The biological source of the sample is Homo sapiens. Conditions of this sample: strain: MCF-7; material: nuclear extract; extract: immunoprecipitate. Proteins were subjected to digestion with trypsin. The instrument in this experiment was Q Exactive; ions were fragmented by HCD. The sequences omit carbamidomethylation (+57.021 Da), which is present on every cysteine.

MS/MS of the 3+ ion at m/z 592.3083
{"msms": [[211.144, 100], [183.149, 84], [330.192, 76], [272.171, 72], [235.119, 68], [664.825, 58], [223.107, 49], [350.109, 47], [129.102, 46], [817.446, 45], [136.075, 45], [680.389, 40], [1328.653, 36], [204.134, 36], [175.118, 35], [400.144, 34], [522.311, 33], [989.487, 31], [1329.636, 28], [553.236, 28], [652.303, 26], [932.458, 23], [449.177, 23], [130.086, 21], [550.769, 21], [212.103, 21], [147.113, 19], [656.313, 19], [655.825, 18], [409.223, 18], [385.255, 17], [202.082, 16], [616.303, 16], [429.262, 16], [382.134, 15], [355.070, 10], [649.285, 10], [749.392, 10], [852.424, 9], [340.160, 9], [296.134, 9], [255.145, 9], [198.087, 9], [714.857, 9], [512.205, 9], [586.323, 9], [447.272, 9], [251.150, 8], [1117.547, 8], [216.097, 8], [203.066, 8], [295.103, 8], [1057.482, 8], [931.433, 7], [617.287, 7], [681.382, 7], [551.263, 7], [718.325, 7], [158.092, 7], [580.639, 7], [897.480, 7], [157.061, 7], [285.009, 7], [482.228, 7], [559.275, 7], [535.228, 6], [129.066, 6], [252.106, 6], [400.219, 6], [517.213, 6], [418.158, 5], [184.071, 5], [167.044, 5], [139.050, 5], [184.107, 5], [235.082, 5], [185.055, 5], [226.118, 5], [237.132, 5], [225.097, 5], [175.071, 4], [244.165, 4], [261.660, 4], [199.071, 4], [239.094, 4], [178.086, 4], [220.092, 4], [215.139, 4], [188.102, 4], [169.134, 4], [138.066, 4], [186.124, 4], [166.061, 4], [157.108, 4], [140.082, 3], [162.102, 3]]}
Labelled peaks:
y1 175.12
y2 272.17
y3 385.26
y4 522.31
y4²⁺ 261.66
y6 680.39
y7 817.45
y7²⁺ 409.22
y8 932.46
y9 989.49
y10 1117.55
y10²⁺ 559.28
y11²⁺ 616.30
y12 1328.65
y12²⁺ 664.83
b2 235.12
b4 447.27
y1-H2O 157.11
y1-NH3 158.09
y2-NH3 255.15
y7-H2O²⁺ 400.22
y10-NH3²⁺ 550.77
y12-H2O²⁺ 655.83
y12-NH3²⁺ 656.31
b3-H2O 330.19
b4-H2O 429.26
int. PL-CO 183.15
int. PN-CO 184.11
int. PL 211.14
int. PN 212.10
int. HS 225.10
int. HL 251.15
int. HSA 296.13
int. PNQ 340.16
int. PNQGD 512.21
Leading candidate: HPLVPNQGDHSAHLPR, very strong, 99%
Molecular formula: C77H119N27O22
Calculated monoisotopic mass: 1773.9023 Da
Mass error: +0.4 ppm
Intensity explained: 57%
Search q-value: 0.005
Neutral mass: 1773.903 Da